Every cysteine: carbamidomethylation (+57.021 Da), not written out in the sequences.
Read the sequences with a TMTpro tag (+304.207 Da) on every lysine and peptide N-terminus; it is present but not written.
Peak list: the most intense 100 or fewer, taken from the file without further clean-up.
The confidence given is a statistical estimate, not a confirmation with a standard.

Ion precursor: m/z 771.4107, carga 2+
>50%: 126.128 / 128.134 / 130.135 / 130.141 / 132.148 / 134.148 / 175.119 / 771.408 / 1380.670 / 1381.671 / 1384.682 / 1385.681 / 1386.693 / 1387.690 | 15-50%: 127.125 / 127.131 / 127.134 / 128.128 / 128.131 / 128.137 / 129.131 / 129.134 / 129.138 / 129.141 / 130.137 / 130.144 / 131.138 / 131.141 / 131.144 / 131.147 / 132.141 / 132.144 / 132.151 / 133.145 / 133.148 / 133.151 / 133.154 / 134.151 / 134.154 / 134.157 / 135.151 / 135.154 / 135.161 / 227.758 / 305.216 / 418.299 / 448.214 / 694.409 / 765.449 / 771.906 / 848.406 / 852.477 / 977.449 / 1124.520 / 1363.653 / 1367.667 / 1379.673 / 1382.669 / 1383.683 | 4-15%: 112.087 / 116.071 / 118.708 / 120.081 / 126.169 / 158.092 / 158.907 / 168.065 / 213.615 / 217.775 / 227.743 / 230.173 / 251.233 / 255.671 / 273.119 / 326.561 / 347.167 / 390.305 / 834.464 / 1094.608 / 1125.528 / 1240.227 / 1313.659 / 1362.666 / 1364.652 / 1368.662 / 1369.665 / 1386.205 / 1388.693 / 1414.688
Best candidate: LFEASIETGDR (confidence 99%)
Precursor mass error: +0.7 ppm
Bonds covered: 8 of 10
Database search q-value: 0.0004
Order taken from the database: I6-E7, G9-D10
Assigned peaks: y1 at 175.119, y3 at 347.167, y4 at 448.214, y8 at 848.406, y9 at 977.449, y10 at 1124.520, b1 at 418.299, b3 at 694.409, b4 at 765.449, b5 at 852.477, b7 at 1094.608, y1-NH3 at 158.092, y2-NH3 at 273.119, b5-H2O at 834.464, a1 at 390.305, precursor^2+ at 771.408, immonium R-NH3 at 112.087, immonium F at 120.081, intact tag at 305.216, reporter ion at 126.128, reporter ion at 127.125, reporter ion at 127.131, reporter ion at 127.134, reporter ion at 128.128, reporter ion at 128.131, reporter ion at 128.134, reporter ion at 128.137, reporter ion at 129.131, reporter ion at 129.134, reporter ion at 129.138, reporter ion at 129.141, reporter ion at 130.135, reporter ion at 130.137, reporter ion at 130.141, reporter ion at 130.144, reporter ion at 131.138, reporter ion at 131.141, reporter ion at 131.144, reporter ion at 131.147, reporter ion at 132.141, reporter ion at 132.144, reporter ion at 132.148, reporter ion at 132.151, reporter ion at 133.145, reporter ion at 133.148, reporter ion at 133.151, reporter ion at 133.154, reporter ion at 134.148, reporter ion at 134.151, reporter ion at 134.154, reporter ion at 134.157, reporter ion at 135.151, reporter ion at 135.154, reporter ion at 135.161, precursor^2+ isotope at 771.906, y10 isotope at 1125.528

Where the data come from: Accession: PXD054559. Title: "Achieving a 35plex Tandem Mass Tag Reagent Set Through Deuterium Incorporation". Species of origin: Homo sapiens. Conditions of this sample: material: cells. Digested with trypsin. The spectra were recorded with HCD fragmentation.